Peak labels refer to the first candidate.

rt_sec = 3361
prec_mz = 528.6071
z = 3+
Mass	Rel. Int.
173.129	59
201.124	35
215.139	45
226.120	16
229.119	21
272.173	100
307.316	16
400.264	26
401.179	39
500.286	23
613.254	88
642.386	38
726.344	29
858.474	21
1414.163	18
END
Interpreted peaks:
272.17: y2
613.25: b5
173.13: int. LS-CO
401.18: b3
642.39: y5
201.12: int. LS
726.34: b6
400.26: y3
229.12: int. DL
858.47: y7
Proposed peptides:
1) REDPDLSELEKPR - 99%
Modifications: none
Chemical formula: C66H110N20O25
Monoisotopic mass: 1582.7951 Da
Mass error: +2.8 ppm
Explained intensity: 79%
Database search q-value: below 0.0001
Source protein: Sister chromatid cohesion protein PDS5 homolog B (Pds5b, Q4VA53)
Residues: 1201-1213
Organism: Mus musculus
Neutral mass: 1582.799 Da

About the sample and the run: The biological source of the sample is Mus musculus. Proteolysis: trypsin. The instrument in this experiment was Orbitrap Exploris 480; ions were fragmented by HCD.